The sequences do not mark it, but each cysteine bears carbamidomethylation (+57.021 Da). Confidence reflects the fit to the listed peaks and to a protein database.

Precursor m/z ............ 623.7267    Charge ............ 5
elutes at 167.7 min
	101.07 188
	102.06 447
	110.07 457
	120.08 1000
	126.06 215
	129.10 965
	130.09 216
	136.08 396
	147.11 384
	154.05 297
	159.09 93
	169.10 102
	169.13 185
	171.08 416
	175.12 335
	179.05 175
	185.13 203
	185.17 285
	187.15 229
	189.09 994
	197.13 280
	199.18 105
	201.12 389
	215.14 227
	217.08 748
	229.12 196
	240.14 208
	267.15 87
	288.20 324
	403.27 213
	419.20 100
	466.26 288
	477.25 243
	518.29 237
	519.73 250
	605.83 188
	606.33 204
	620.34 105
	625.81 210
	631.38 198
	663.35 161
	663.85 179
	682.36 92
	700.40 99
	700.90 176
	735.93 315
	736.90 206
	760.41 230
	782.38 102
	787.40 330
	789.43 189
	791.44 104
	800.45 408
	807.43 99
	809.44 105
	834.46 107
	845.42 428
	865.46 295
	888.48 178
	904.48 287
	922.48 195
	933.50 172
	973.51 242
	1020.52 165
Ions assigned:
- immonium Q, 101.07
- immonium E, 102.06
- y(1)-H2O, 129.10
- y(1)-NH3, 130.09
- y(1), 147.11
- a(2), 189.09
- b(2), 217.08
- y(3), 403.27
- y(4), 518.29
- y(5), 631.38
- y(11)^2, 700.40
- y(12)^2, 735.93
- y(6), 760.41
- b(8)-H2O, 782.38
- y(13)-H2O^2, 791.44
- y(13)^2, 800.45
- y(15)^2, 922.48
- y(17)-H2O^2, 1020.52
Likeliest peptide: SETSGPQIKELTDEEAERLQLEIDQKK (90%)
Precursor neutral mass: 3113.597 Da

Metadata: The specimen is from Homo sapiens. Sample conditions: material: cell line; strain: OVCA433. Digest: trypsin. The method of fragmentation was HCD.